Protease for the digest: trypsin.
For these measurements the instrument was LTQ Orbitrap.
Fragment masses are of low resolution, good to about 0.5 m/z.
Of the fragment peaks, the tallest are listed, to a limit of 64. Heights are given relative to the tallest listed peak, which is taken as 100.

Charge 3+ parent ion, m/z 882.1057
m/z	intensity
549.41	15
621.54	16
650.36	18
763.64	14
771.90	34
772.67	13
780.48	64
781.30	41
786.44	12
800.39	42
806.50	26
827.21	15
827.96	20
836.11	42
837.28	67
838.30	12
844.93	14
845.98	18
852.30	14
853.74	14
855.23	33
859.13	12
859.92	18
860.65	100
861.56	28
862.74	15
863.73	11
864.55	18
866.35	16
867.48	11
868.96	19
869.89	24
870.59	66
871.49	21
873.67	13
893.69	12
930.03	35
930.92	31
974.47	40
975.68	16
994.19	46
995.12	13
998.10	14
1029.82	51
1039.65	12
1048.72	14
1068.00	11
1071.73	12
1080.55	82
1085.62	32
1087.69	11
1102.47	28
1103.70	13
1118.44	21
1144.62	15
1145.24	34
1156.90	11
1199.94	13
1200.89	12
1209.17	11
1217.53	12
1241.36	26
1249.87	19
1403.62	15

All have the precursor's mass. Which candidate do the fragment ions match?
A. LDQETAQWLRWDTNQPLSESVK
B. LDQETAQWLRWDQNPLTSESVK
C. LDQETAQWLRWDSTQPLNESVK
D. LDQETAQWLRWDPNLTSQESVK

Best fit: B

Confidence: confident
Assigned peaks: {"549.41": "y(5)", "621.54": "b(10)^2", "650.36": "y(6)", "771.90": "b(12)^2", "780.48": "y(13)^2", "786.44": "b(7)", "836.11": "b(13)^2", "837.28": "y(14)^2", "860.65": "y(8)", "861.56": "y(8)+i", "930.03": "y(15)^2", "974.47": "y(9)", "994.19": "y(16)^2", "998.10": "b(16)^2", "1029.82": "y(17)^2", "1039.65": "b(17)-18^2", "1048.72": "b(17)^2", "1085.62": "b(9)", "1102.47": "y(10)", "1144.62": "y(19)^2", "1156.90": "b(19)^2", "1217.53": "y(11)", "1249.87": "b(21)^2", "1403.62": "y(12)"}